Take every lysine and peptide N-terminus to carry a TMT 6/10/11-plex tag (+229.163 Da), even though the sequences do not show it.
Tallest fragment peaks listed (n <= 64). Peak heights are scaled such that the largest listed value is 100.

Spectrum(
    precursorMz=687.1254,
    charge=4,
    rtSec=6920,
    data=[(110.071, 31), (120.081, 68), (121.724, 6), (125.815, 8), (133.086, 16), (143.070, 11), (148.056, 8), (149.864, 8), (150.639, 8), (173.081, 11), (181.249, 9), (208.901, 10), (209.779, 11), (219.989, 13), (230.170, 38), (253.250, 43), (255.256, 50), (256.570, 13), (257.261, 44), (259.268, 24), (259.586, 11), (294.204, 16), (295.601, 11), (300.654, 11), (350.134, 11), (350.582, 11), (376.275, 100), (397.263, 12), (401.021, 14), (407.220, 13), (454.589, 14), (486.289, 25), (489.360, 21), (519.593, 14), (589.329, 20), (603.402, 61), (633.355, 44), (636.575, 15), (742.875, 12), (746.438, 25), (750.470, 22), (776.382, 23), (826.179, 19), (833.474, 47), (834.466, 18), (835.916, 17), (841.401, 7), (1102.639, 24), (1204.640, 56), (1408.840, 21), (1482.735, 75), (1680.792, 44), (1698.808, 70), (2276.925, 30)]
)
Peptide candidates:
1) ANAFLSPHHYDSEAILFNIK, 0.99
Modified residues: only the fixed ones; Backbone bonds with an ion: 11 of 19; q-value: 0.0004; Species: Pisum sativum; Observed mass: 2744.472 Da; Residues whose order the peaks leave open: A1-A3, P7-H9, Y10-D11, S12-E13, A14-L16
Annotated peaks: 110.07 is imm H, 120.08 is imm F, 230.17 is intact tag, 376.28 is y1, 486.29 is b3, 489.36 is y2, 603.40 is y3, 633.36 is b4, 746.44 is b5, 750.47 is y4, 776.38 is b12-H2O++, 833.47 is b6, 841.40 is b13-NH3++, 1204.64 is b9, 1482.74 is b11, 1680.79 is b13-H2O, 1698.81 is b13

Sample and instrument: The sample derives from Lathyrus oleraceus subsp. oleraceus. The protein sample was treated with trypsin for digestion. The data come from Q Exactive.